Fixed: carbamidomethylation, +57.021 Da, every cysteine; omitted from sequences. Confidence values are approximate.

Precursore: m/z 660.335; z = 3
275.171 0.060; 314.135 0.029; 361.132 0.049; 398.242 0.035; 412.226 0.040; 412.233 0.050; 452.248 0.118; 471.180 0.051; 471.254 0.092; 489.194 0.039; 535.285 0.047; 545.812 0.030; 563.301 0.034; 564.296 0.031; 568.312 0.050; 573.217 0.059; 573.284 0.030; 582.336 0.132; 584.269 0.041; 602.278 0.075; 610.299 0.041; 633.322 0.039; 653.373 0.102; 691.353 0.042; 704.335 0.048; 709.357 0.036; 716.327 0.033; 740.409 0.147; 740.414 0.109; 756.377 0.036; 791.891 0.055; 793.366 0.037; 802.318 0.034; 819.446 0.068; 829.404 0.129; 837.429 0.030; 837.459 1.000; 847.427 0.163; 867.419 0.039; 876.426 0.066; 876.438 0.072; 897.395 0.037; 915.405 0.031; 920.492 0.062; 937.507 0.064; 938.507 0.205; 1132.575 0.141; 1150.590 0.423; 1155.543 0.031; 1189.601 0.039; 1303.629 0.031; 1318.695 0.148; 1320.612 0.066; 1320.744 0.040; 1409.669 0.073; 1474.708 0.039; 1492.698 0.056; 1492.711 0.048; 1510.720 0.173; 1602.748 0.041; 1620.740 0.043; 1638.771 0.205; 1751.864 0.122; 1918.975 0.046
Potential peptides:
  LNLGATSGN(deam)PDTPSAGIHGAK: very strong, 98%
PTMs: deamidation on N9
Explained intensity: 63%
Measured neutral mass: 1977.983 Da
Residues whose order the peaks leave open: L1-N2, S7-G8, P10-D11, G16-I17, G19-K21
Ions assigned: 275.171 = y3+, 314.135 = internal PDT, 398.242 = b4+, 412.233 = y4+, 452.248 = b5-NH3+, 582.336 = y6+, 633.322 = y13++, 653.373 = y7+, 740.409 = y8+, 819.446 = y9-H2O+, 829.404 = b9+, 837.459 = y9+, 867.419 = y19-H2O++, 876.426 = y19++, 920.492 = y10-H2O+, 938.507 = y10+, 1132.575 = y12-H2O+, 1150.590 = y12+, 1409.669 = y15+, 1492.698 = y16-H2O+, 1510.720 = y16+, 1620.740 = y18-H2O+, 1638.771 = y18+, 1751.864 = y19+

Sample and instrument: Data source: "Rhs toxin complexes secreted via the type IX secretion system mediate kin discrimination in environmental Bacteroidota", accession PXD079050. Material from Chryseobacterium nematophagum was analysed. Cleaved with trypsin. Mass spectrometer used: timsTOF HT.